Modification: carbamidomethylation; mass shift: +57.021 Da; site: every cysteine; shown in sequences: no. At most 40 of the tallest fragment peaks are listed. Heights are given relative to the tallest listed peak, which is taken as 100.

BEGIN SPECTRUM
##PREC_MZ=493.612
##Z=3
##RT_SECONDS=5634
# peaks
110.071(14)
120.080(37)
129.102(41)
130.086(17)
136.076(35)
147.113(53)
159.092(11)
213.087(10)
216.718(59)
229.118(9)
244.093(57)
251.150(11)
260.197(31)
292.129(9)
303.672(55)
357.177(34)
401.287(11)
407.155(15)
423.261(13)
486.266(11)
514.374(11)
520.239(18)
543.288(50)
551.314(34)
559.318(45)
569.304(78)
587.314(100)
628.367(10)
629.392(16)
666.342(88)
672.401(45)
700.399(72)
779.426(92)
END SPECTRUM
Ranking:
* DRLTTILDQYIK (confidence 0.99)
Molecular formula: C66H111N17O21 | Cleavages seen: 8 of 11 | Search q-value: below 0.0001 | Source protein: GntR family transcriptional regulator (IGS65_002340, A0AAX1K3N4) | Residues: 108-119
Fragment annotation: {"147.113": "y1", "260.197": "y2", "423.261": "y3", "551.314": "y4", "666.342": "y5", "779.426": "y6", "486.266": "b4", "587.314": "b5", "700.399": "b6", "129.102": "y1-H2O", "130.086": "y1-NH3", "569.304": "b5-H2O", "559.318": "a5", "672.401": "a6", "229.118": "int. LD", "244.093": "int. DQ", "292.129": "int. QY", "357.177": "int. LDQ", "407.155": "int. DQY", "520.239": "int. LDQY", "136.076": "Y immonium"}

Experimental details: Taxon: Streptococcus mutans serotype C. Sample conditions: material: cytoplasmic membrane; medium: Terleckyj defined medium; genotype: wild type. Proteins were subjected to digestion with trypsin. MS/MS acquired on Q Exactive HF.